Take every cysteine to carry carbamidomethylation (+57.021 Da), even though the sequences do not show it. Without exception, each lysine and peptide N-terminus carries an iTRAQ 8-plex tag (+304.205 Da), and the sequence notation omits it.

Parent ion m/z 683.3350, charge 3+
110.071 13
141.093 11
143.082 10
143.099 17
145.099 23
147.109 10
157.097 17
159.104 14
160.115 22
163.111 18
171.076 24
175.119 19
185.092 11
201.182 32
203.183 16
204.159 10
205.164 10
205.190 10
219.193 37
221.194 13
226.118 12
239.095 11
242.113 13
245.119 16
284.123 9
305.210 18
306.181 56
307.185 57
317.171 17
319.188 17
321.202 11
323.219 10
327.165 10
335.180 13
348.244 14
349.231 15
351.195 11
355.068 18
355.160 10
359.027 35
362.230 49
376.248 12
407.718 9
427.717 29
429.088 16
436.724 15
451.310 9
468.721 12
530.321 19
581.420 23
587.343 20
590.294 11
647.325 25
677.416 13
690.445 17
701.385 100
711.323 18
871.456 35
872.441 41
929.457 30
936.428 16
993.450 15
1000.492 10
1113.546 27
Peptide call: GPAGNP(+15.99)GP(+15.99)AGPQGFQGM(+15.99)R
How sure: 75%
Observed mass: 2046.983 Da
Peaks accounted for:
110.071 13 n/a
141.093 11 n/a
143.082 10 n/a
143.099 17 n/a
145.099 23 n/a
147.109 10 n/a
157.097 17 n/a
159.104 14 n/a
160.115 22 n/a
163.111 18 n/a
171.076 24 n/a
175.119 19 y1
185.092 11 n/a
201.182 32 n/a
203.183 16 n/a
204.159 10 n/a
205.164 10 n/a
205.190 10 n/a
219.193 37 n/a
221.194 13 n/a
226.118 12 int. PAG
239.095 11 n/a
242.113 13 int. GP(+15.99)A
245.119 16 n/a
284.123 9 int. P(+15.99)GP(+15.99)
305.210 18 whole tag
306.181 56 n/a
307.185 57 n/a
317.171 17 n/a
319.188 17 n/a
321.202 11 n/a
323.219 10 n/a
327.165 10 n/a
335.180 13 n/a
348.244 14 n/a
349.231 15 n/a
351.195 11 n/a
355.068 18 n/a
355.160 10 int. P(+15.99)GP(+15.99)A
359.027 35 n/a
362.230 49 b1
376.248 12 n/a
407.718 9 n/a
427.717 29 n/a
429.088 16 n/a
436.724 15 y8-CH4SO^2
451.310 9 n/a
468.721 12 y8^2
530.321 19 b3
581.420 23 n/a
587.343 20 b4
590.294 11 n/a
647.325 25 y6-CH4SO
677.416 13 n/a
690.445 17 n/a
701.385 100 b5
711.323 18 y6
871.456 35 b7
872.441 41 n/a
929.457 30 y9-CH4SO
936.428 16 y8
993.450 15 y9
1000.492 10 y10-CH4SO
1113.546 27 y11-CH4SO

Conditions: Sample source (organism): Penaeus vannamei. Sample details: material: hepatopancreas; treatment: white spot syndrome virus infection; time: 12 h post infection. Digestion: trypsin. Tandem mass spectra were obtained on Q Exactive HF.